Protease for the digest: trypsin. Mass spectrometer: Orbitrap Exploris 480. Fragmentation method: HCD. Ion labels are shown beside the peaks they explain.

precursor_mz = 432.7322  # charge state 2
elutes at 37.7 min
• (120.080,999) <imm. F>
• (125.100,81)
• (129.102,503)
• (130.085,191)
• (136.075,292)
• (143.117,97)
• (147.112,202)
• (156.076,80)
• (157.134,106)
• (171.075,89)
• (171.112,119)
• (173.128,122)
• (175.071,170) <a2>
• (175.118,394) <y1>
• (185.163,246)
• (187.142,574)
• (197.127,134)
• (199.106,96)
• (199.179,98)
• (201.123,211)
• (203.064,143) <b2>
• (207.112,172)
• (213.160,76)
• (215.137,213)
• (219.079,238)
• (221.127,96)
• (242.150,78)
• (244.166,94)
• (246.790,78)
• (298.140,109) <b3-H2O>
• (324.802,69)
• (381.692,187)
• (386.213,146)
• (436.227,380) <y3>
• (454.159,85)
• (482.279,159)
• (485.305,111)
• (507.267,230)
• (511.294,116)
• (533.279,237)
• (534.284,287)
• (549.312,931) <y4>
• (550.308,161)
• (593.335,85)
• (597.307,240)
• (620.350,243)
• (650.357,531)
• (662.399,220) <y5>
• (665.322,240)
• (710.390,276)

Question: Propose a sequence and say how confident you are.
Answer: DSIINFR
Confidence: fairly high, 85%
Lower-ranked matches: anything else (very low, 15%)

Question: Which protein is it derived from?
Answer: Ankyrin repeat and KH domain-containing protein mask-1 (mask-1, Q21920), residues 203 to 209.

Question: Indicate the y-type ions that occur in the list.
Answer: y1, y3, y4 and y5.

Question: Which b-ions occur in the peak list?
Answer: b2.